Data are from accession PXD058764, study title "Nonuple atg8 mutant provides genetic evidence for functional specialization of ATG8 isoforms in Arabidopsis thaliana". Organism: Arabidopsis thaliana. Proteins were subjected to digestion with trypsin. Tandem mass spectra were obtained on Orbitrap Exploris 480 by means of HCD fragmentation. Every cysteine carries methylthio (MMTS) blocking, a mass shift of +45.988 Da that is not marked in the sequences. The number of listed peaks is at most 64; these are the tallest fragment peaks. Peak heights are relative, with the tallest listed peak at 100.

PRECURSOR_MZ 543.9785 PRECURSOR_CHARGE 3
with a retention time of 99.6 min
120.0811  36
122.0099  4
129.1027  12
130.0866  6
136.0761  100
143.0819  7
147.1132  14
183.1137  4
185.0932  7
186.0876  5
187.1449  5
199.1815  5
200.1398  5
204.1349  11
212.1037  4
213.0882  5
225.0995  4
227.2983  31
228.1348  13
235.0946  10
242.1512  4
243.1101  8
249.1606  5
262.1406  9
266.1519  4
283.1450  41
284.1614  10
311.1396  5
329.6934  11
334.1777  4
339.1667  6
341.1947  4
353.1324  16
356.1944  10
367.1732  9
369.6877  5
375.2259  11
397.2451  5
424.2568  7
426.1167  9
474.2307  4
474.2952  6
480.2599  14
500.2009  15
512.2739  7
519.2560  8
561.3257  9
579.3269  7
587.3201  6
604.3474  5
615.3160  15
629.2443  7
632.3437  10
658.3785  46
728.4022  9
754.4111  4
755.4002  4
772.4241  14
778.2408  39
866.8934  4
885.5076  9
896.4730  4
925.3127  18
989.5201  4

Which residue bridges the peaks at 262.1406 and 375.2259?
Taking the difference yields 113.0853, in agreement with leucine or isoleucine (L/I), residue mass 113.0841.

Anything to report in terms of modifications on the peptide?
No reportable modification.

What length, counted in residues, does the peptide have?
The peptide is 15 residues long.

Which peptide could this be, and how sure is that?
INAGIYLLNPSVLDK
Probability correct: 0.98
Other candidates: -

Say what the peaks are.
{"y1-H2O": 129.1027, "y1-NH3": 130.0866, "imm(Y)": 136.0761, "y1": 147.1132, "int PS": 185.0932, "int NA": 186.0876, "a2": 200.1398, "int NP": 212.1037, "b2": 228.1348, "int AGI": 242.1512, "int NAG": 243.1101, "y2": 262.1406, "int PSV-H2O": 266.1519, "int PSV": 284.1614, "y6(2+)": 329.6934, "int GIY": 334.1777, "b4-NH3": 339.1667, "b4": 356.1944, "y3": 375.2259, "int PSVL": 397.2451, "y4": 474.2952, "int PSVLD": 512.2739, "y5": 561.3257, "a6": 604.3474, "b6-NH3": 615.3160, "b6": 632.3437, "y6": 658.3785, "b7-NH3": 728.4022, "y7-H2O": 754.4111, "y7-NH3": 755.4002, "y7": 772.4241, "y8": 885.5076}

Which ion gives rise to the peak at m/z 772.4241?
The annotation at m/z 772.4241 is y7, which stands for the last 7 residues (NPSVLDK), charge 1+.

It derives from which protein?
Mannose-1-phosphate guanylyltransferase 1 (CYT1, O22287), residues 172 to 186.

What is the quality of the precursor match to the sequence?
Computed m/z 543.9785, giving -0.1 ppm error.

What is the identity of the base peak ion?
m/z 136.0761 is labelled imm(Y), which refers to the immonium ion of tyrosine.